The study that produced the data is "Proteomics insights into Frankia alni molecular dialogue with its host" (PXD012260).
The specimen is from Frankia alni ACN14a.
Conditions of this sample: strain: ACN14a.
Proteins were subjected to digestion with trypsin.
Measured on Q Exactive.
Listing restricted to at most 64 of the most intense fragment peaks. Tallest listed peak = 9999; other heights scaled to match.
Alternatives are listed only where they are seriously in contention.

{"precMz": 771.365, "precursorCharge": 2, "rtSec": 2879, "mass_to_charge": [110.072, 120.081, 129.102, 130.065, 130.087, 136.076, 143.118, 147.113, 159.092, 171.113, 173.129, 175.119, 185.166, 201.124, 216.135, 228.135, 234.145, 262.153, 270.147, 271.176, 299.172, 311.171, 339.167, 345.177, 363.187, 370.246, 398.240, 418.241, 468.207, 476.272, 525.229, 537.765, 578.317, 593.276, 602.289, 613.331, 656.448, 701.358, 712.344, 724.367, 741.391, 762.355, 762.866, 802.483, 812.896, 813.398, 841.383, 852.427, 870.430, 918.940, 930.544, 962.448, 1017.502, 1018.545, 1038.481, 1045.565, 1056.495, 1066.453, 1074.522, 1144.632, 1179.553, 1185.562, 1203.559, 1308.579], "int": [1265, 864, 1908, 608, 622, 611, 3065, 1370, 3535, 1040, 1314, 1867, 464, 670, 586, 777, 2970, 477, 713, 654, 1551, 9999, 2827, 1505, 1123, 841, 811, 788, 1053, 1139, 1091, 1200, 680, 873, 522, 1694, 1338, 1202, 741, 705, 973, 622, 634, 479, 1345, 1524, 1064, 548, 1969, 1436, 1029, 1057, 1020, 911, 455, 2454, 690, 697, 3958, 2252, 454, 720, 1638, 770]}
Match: [Gln->pyro-Glu]-QGGIEGFEQHLESK
Estimated probability: 99%
Other contenders: -
Modifications: cyclisation to pyroglutamate on the N-terminus; Elemental formula: C67H100N18O24; Calculated monoisotopic mass: 1540.7158 Da; Bonds covered: 10 of 13; Taxon: Frankia alni
Matched peaks:
- H immonium, 110.072
- F immonium, 120.081
- y1-H2O, 129.102
- y1-NH3, 130.087
- GI-CO internal, 143.118
- y1, 147.113
- GI internal, 171.113
- y2-H2O, 216.135
- GGI internal, 228.135
- y2, 234.145
- a4, 311.171
- b4, 339.167
- y3-H2O, 345.177
- y3, 363.187
- b5, 468.207
- y4, 476.272
- b6, 525.229
- y9^2, 537.765
- y10-H2O^2, 593.276
- y10^2, 602.289
- y5, 613.331
- y6-NH3, 724.367
- y6, 741.391
- parent-H2O^2, 762.355
- y7-H2O, 852.427
- y7, 870.430
- y8, 1017.502
- b10, 1066.453
- y9, 1074.522
- b11, 1179.553
- y10-H2O, 1185.562
- y10, 1203.559
- b12, 1308.579